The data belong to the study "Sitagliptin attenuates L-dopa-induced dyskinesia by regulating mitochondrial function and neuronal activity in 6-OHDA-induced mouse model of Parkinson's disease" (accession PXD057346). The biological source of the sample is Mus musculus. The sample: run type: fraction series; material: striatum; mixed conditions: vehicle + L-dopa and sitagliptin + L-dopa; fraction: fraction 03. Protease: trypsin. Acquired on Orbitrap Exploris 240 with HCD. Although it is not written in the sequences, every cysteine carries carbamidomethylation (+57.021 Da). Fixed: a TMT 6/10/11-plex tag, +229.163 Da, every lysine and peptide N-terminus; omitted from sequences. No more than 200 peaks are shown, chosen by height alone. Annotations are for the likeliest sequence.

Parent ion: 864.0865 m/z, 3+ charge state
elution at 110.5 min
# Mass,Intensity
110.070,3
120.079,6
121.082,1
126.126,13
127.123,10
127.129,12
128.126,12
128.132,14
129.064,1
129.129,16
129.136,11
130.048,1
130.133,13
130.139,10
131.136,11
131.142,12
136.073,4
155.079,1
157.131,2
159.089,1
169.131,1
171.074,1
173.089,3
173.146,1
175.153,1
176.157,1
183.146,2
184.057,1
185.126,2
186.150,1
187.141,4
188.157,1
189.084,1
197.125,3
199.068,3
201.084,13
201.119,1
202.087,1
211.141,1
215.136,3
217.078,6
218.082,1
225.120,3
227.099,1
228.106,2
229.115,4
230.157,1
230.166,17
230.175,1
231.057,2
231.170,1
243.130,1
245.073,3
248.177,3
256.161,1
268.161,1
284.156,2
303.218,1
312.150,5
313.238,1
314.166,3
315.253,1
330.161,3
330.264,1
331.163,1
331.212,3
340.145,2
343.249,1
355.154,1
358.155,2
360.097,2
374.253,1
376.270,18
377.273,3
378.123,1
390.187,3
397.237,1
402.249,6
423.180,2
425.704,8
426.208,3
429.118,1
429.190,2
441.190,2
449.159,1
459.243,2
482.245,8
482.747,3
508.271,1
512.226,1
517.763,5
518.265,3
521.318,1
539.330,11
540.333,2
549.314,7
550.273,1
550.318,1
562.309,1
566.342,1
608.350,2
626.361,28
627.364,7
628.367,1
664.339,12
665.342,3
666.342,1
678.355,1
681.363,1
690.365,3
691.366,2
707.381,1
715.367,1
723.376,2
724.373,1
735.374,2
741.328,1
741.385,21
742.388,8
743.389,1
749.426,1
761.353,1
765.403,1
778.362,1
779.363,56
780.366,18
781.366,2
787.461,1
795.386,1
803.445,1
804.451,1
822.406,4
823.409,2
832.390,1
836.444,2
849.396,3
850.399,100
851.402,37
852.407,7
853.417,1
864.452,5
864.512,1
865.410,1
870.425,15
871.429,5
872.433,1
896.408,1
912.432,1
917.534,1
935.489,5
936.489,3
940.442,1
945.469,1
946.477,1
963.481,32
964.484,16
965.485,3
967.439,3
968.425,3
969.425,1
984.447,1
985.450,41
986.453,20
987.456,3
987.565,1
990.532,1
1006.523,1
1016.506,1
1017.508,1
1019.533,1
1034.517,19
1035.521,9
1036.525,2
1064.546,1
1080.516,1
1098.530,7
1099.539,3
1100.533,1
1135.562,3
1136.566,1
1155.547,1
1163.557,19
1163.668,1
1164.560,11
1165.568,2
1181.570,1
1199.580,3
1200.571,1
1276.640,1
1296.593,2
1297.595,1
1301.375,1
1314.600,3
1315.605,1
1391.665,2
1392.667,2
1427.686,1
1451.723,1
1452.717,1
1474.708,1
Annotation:
mz,ion
120.079,F immonium
121.082,F immonium 13C
126.126,reporter
127.123,reporter
127.129,reporter
128.126,reporter
128.132,reporter
129.129,reporter
129.136,reporter
130.133,reporter
130.139,reporter
131.136,reporter
131.142,reporter
136.073,Y immonium
157.131,internal AI-28
173.089,internal AE-28
185.126,internal AI
187.141,internal TL-28
189.084,internal DT-28
197.125,internal TL-18
199.068,internal DT-18
201.084,internal AE
201.119,internal LD-28
202.087,internal AE 13C
215.136,internal TL
217.078,internal DT
218.082,internal DT 13C
225.120,internal EL-18
229.115,internal LD
230.166,intact tag
231.057,internal DD
231.170,intact tag 13C
243.130,internal EL
245.073,internal N(deam)E
256.161,internal AIA
303.218,a1
312.150,internal LDT-18
314.166,internal IAE
330.161,internal LDT
331.163,internal LDT 13C
331.212,b1
340.145,internal ELD-18
358.155,internal ELD
360.097,internal N(deam)ED
374.253,a2
376.270,y1
377.273,y1 13C
378.123,internal FDD
402.249,b2
429.190,internal AELD
449.159,internal AFDD
521.318,a3
539.330,y2
540.333,y2 13C
549.314,b3
550.318,b3 13C
608.350,y3-18
626.361,y3
627.364,y3 13C
628.367,y3 13C2
664.339,b4
665.342,b4 13C
666.342,b4 13C2
723.376,y4-18
741.385,y4
742.388,y4 13C
743.389,y4 13C2
761.353,b5-18
779.363,b5
780.366,b5 13C
781.366,b5 13C2
822.406,a6
823.409,a6 13C
832.390,b6-18
850.399,b6
851.402,b6 13C
852.407,b6 13C2
853.417,b6 13C3
870.425,y5
871.429,y5 13C
872.433,y5 13C2
935.489,a7
936.489,a7 13C
945.469,b7-18
946.477,b7-18 13C
963.481,b7
964.484,b7 13C
965.485,b7 13C2
967.439,y6-18
968.425,y6-17
969.425,y6-17 13C
985.450,y6
986.453,y6 13C
987.456,y6 13C2
1006.523,a8
1016.506,b8-18
1017.508,b8-18 13C
1034.517,b8
1035.521,b8 13C
1036.525,b8 13C2
1080.516,y7-18
1098.530,y7
1099.539,y7 13C
1100.533,y7 13C2
1135.562,a9
1136.566,a9 13C
1163.557,b9
1164.560,b9 13C
1165.568,b9 13C2
1181.570,y8-18
1199.580,y8
1276.640,b10
1296.593,y9-18
1297.595,y9-18 13C
1314.600,y9
1315.605,y9 13C
1391.665,b11
1392.667,b11 13C
1427.686,y10
1474.708,b12-18
Call: TAFDDAIAELDTLN(deam)EDSYK
Probability: 0.99
Molecular formula: C108[13C]8H178N22[15N]2O42
Calculated monoisotopic mass: 2589.2740 Da
Share of listed intensity explained: 88%
Bonds covered: 18 of 18
Protein's organism: Mus musculus
Measured neutral mass: 2589.238 Da